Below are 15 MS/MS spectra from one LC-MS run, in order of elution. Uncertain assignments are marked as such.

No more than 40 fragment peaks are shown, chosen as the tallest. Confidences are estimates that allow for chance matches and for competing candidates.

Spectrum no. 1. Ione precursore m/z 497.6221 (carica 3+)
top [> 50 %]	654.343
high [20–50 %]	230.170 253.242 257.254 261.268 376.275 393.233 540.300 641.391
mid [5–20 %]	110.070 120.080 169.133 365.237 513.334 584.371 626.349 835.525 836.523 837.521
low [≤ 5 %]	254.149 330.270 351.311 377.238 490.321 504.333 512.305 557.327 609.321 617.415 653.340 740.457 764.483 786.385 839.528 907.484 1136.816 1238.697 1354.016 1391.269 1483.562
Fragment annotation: 376.275: y1 | 513.334: y2 | 584.371: y3 | 641.391: y4 | 740.457: y5 | 393.233: b1 | 540.300: b2 | 654.343: b3 | 907.484: b6 | 365.237: a1 | 512.305: a2 | 626.349: a3 | 254.149: PVG internal | 110.070: imm. H | 120.080: imm. F | 230.170: cleaved tag
ID: [TMT6plex]-YFNPVGAHK[TMT6plex]
Posterior probability: 99%

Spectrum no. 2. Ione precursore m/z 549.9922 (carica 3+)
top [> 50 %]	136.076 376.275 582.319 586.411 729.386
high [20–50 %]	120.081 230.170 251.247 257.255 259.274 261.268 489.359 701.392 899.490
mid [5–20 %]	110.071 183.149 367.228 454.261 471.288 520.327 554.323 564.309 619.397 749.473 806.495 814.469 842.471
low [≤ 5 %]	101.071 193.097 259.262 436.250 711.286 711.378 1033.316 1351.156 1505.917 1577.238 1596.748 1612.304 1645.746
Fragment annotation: 376.275: y1 | 489.359: y2 | 586.411: y3 | 749.473: y4 | 806.495: y5 | 367.228: b1 | 454.261: b2 | 582.319: b3 | 729.386: b4 | 842.471: b5 | 899.490: b6 | 436.250: b2-H2O | 564.309: b3-H2O | 711.378: b4-H2O | 554.323: a3 | 701.392: a4 | 101.071: imm. Q | 110.071: imm. H | 120.081: imm. F | 136.076: imm. Y | 230.170: cleaved tag
ID: [TMT6plex]-HSQFIGYPIK[TMT6plex]
Posterior probability: 99%

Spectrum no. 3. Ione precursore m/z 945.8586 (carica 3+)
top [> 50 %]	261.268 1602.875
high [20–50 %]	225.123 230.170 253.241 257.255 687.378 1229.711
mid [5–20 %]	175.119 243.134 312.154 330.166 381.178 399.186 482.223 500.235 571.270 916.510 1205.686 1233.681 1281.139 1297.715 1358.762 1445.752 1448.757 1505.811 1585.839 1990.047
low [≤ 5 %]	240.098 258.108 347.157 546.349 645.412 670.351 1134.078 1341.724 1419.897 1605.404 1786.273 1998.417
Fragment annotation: 175.119: y1 | 687.378: y7 | 1229.711: y10 | 1358.762: y11 | 1505.811: y12 | 1602.875: y13 | 243.134: b2 | 330.166: b3 | 1233.681: b10 | 1341.724: y11-NH3 | 1585.839: y13-NH3 | 225.123: b2-H2O | 312.154: b3-H2O | 399.186: b4-H2O | 500.235: b5-H2O | 571.270: b6-H2O | 670.351: b7-H2O | 1205.686: a10 | 347.157: SSTA internal | 645.412: VSTK[TMT6plex] internal | 916.510: PFEGQK[TMT6plex] internal | 230.170: cleaved tag
ID: [Acetyl]-SLSSTAVSTK[TMT6plex]PFEGQK[TMT6plex]PGTSGLR
Posterior probability: 90%

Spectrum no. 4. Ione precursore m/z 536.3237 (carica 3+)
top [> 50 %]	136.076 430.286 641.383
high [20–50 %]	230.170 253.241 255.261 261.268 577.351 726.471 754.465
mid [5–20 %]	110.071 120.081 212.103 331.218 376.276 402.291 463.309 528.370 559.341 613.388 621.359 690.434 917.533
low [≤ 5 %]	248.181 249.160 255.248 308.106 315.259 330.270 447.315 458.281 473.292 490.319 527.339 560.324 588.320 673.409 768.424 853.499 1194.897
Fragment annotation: 376.276: y1 | 463.309: y2 | 577.351: y3 | 690.434: y4 | 853.499: y5 | 331.218: b1 | 430.286: b2 | 527.339: b3 | 641.383: b4 | 754.465: b5 | 917.533: b6 | 559.341: y3-H2O | 560.324: y3-NH3 | 673.409: y4-NH3 | 402.291: a2 | 613.388: a4 | 726.471: a5 | 212.103: PN internal | 136.076: imm. Y | 230.170: cleaved tag
ID: [TMT6plex]-TVPNIYINSK[TMT6plex]
Posterior probability: 99%

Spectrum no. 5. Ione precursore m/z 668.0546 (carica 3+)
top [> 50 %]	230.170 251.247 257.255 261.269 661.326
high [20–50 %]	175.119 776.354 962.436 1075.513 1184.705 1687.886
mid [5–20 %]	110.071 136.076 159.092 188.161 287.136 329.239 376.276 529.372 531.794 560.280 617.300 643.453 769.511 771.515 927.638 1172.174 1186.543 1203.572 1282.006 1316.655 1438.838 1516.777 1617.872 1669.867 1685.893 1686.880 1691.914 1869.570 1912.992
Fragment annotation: 175.119: y1 | 560.280: y5 | 661.326: y6 | 776.354: y7 | 962.436: y8 | 1075.513: y9 | 1203.572: y10 | 1316.655: y11 | 329.239: b1 | 927.638: b4 | 287.136: y2-NH3 | 1186.543: y10-NH3 | 159.092: imm. W | 230.170: cleaved tag
ID: [TMT6plex]-VK[TMT6plex]LQIWDTAGQER
Posterior probability: 85%
Alternatives: [TMT6plex]-VK[TMT6plex]LQLWDTAGQER [15%]
These differ only by I and L, which have the same mass.

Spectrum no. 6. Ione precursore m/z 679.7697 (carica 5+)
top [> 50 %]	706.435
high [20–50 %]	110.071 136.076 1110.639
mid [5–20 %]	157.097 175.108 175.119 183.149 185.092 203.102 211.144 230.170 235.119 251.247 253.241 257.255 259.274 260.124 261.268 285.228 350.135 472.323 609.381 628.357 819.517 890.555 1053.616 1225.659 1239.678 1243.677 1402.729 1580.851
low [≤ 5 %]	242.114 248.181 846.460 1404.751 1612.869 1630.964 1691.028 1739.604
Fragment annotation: 175.119: y1 | 472.323: y4 | 609.381: y5 | 706.435: y6 | 819.517: y7 | 890.555: y8 | 1053.616: y9 | 1110.639: y10 | 1239.678: y11 | 1612.869: y14 | 157.097: GV internal | 183.149: PI-CO internal | 211.144: PI internal | 235.119: PH internal | 350.135: YEG internal | 110.071: imm. H | 136.076: imm. Y | 230.170: cleaved tag
ID: [TMT6plex]-TTGIVLDSGDGVTHTVPIYEGYALPHAILR
Posterior probability: 90%

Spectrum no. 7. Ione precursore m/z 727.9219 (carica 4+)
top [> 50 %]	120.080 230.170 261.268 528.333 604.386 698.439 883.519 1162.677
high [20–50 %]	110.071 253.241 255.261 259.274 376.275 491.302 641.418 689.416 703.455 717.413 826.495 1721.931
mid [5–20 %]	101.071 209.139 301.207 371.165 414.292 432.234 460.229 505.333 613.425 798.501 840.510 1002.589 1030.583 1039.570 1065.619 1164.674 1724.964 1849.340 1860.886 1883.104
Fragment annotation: 376.275: y1 | 491.302: y2 | 604.386: y3 | 703.455: y4 | 840.510: y5 | 1065.619: y7 | 1162.677: y8 | 301.207: b1 | 414.292: b2 | 528.333: b3 | 641.418: b4 | 698.439: b5 | 826.495: b6 | 883.519: b7 | 1030.583: b8 | 613.425: a4 | 798.501: a6 | 1002.589: a8 | 460.229: PPQH internal | 505.333: FK[TMT6plex] internal | 717.413: PDFK[TMT6plex] internal | 101.071: imm. Q | 110.071: imm. H | 120.080: imm. F | 230.170: cleaved tag
ID: [TMT6plex]-ALNLGQGFPDFK[TMT6plex]PPQHVIDK[TMT6plex]
Posterior probability: 99%

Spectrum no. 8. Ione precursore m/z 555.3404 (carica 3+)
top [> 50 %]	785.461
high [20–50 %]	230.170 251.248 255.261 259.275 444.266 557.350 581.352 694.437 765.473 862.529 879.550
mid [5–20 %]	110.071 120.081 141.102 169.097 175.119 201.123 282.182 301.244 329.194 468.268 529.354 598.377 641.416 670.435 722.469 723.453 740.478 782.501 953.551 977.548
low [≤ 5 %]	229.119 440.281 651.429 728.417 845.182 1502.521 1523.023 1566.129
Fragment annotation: 175.119: y1 | 329.194: y3 | 598.377: y5 | 782.501: y7 | 879.550: y8 | 440.281: y8^2 | 444.266: b2 | 557.350: b3 | 670.435: b4 | 785.461: b5 | 953.551: b7 | 468.268: y4-NH3 | 581.352: y5-NH3 | 694.437: y6-NH3 | 765.473: y7-NH3 | 862.529: y8-NH3 | 977.548: y9-NH3 | 301.244: a1 | 529.354: a3 | 141.102: PA-CO internal | 169.097: PA internal | 201.123: DI-CO internal | 229.119: DI internal | 282.182: PAL internal | 230.170: cleaved tag
ID: [TMT6plex]-VDILDPALLRPGR
Posterior probability: 99%

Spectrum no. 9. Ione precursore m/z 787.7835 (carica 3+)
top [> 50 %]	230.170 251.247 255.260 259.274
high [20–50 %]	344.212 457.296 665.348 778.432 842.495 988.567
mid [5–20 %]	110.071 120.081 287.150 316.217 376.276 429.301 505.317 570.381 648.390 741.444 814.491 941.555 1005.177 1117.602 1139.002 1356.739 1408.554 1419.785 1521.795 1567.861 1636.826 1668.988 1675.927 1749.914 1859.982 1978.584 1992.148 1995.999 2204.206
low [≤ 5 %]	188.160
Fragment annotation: 376.276: y1 | 505.317: y2 | 665.348: y3 | 778.432: y4 | 988.567: y6 | 1117.602: y7 | 344.212: b1 | 457.296: b2 | 570.381: b3 | 741.444: b5 | 842.495: b6 | 941.555: b7 | 1356.739: b10-NH3 | 316.217: a1 | 429.301: a2 | 814.491: a6 | 120.081: imm. F | 230.170: cleaved tag
ID: [TMT6plex]-NILNGTVFREPILC[Carbamidomethyl]EK[TMT6plex]
Posterior probability: 99%

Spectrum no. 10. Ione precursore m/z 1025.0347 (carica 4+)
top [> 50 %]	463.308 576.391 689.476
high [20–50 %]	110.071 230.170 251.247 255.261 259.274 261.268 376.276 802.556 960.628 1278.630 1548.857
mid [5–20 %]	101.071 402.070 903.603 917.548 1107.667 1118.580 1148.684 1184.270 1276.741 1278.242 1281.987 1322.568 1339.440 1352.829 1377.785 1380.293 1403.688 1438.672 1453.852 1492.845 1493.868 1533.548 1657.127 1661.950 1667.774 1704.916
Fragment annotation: 376.276: y1 | 463.308: y2 | 576.391: y3 | 689.476: y4 | 802.556: y5 | 903.603: y6 | 960.628: y7 | 1148.684: y9 | 1276.741: y11 | 1377.785: y12 | 1548.857: y15 | 1661.950: y16 | 1278.630: b7 | 1438.672: b8 | 101.071: imm. Q | 110.071: imm. H | 230.170: cleaved tag
ID: [TMT6plex]-K[TMT6plex]EAESC[Carbamidomethyl]DC[Carbamidomethyl]VQGFQLTHSLGGGTGAGMGTLLISK[TMT6plex]
Posterior probability: 90%

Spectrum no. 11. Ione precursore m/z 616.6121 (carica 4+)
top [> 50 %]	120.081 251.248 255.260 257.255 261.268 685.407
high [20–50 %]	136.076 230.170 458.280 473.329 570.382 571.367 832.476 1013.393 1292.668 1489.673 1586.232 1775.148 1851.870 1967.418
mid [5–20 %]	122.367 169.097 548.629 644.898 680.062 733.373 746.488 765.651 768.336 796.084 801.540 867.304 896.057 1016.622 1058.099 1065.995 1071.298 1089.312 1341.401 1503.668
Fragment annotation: 473.329: y2 | 570.382: y3 | 458.280: b2 | 571.367: b3 | 685.407: b4 | 832.476: b5 | 1292.668: b9 | 120.081: imm. F | 136.076: imm. Y | 230.170: cleaved tag
ID: [TMT6plex]-VEINFPAEYPFK[TMT6plex]PPK[TMT6plex]
Posterior probability: 99%

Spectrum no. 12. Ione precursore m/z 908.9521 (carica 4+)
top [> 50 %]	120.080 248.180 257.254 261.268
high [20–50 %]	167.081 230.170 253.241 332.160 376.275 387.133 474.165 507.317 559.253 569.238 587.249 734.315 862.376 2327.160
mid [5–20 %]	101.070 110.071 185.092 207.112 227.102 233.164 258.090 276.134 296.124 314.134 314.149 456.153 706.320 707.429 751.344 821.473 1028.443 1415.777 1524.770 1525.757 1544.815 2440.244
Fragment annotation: 376.275: y1 | 507.317: y2 | 707.429: y4 | 821.473: y5 | 101.070: imm. Q | 110.071: imm. H | 120.080: imm. F | 230.170: cleaved tag
ID: [TMT6plex]-C[Carbamidomethyl]PESLFQPSFLGMESAGIHETTYNSIMK[TMT6plex]
Posterior probability: 60%

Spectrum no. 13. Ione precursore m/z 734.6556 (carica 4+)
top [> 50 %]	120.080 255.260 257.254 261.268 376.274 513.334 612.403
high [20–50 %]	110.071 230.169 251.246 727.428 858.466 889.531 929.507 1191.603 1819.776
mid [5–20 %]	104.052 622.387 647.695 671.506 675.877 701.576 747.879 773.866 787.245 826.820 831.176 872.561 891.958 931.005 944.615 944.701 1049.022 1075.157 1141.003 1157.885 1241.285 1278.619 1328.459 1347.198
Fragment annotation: 376.274: y1 | 513.334: y2 | 612.403: y3 | 727.428: y4 | 858.466: y5 | 929.507: y6 | 1191.603: y8 | 872.561: b4 | 104.052: imm. M | 110.071: imm. H | 120.080: imm. F | 230.169: cleaved tag
ID: [TMT6plex]-GK[TMT6plex]LDLLSNTNMVDFAMDVHK[TMT6plex]
Posterior probability: 90%

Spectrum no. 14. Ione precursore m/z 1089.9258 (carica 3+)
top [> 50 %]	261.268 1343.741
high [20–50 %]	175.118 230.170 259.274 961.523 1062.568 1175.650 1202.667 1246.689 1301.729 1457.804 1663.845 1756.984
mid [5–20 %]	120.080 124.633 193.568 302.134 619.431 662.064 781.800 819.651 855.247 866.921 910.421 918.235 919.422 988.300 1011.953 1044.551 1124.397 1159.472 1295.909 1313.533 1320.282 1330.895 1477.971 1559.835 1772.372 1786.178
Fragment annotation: 175.118: y1 | 961.523: y9 | 1062.568: y10 | 1175.650: y11 | 1246.689: y12 | 1343.741: y13 | 1202.667: b7 | 1301.729: b8 | 1044.551: y10-H2O | 120.080: imm. F | 230.170: cleaved tag
ID: [TMT6plex]-K[TMT6plex]LSDGNEVFNFTNPALTSISSIALDR
Posterior probability: 90%

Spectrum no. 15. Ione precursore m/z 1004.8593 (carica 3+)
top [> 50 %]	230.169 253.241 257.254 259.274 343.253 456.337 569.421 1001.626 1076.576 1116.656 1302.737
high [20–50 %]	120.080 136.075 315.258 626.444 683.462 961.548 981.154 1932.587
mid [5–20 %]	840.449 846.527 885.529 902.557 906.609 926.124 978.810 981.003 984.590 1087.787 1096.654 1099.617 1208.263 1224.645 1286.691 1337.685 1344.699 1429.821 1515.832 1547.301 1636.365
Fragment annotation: 902.557: y5 | 1001.626: y6 | 1116.656: y7 | 1302.737: y8 | 1515.832: y10 | 343.253: b1 | 456.337: b2 | 569.421: b3 | 626.444: b4 | 683.462: b5 | 846.527: b6 | 961.548: b7 | 1076.576: b8 | 1337.685: b10 | 885.529: y5-NH3 | 984.590: y6-NH3 | 1099.617: y7-NH3 | 315.258: a1 | 120.080: imm. F | 136.075: imm. Y | 230.169: cleaved tag
ID: [TMT6plex]-LLLGGYDDFNC[Carbamidomethyl]NVWDVLK[TMT6plex]QER
Posterior probability: 99%

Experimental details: The biological material was derived from Mytilus galloprovincialis. Conditions of this sample: run type: fraction series; material: gills; mixed conditions: control, solvent control (acetone) and TDCPP 10 µg/L at 7 and 28 days; extract: high pH reversed-phase peptide fraction; fraction: fraction 7. Enzyme used for proteolysis: trypsin. Measurements were performed with LTQ Orbitrap Elite as the instrument.